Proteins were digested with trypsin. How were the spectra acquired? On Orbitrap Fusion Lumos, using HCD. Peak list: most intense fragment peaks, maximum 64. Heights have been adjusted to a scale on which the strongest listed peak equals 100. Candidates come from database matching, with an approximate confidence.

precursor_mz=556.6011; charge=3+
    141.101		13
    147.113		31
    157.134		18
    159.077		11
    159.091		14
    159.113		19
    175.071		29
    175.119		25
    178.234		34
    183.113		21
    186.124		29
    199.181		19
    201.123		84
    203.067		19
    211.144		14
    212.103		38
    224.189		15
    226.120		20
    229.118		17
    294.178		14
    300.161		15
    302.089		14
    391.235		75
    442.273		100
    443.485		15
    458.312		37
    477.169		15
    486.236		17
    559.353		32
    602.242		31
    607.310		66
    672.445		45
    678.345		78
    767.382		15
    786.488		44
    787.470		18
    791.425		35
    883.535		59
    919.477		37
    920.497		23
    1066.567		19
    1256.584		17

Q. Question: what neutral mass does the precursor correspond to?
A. It comes to 1666.781 Da, via (m/z − 1.00728) × 3.

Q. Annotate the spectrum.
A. [(147.113, "y1 +K"), (294.178, "y2 +F"), (391.235, "y3 +P"), (607.310, "y5 +SE"), (678.345, "y6 +A"), (791.425, "y7 +L"), (919.477, "y9 +GA"), (1066.567, "y10 +F"), (203.067, "b2 +DS"), (602.242, "b6"), (175.071, "a2")]

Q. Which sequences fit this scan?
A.
1. DSDGQVFGALASEPFK | very strong, 99%

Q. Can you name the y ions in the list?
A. y1, y2, y3, y5, y6, y7, y9 and y10.

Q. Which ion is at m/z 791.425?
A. m/z 791.425 is y7: the last 7 residues (LASEPFK), charge 1+.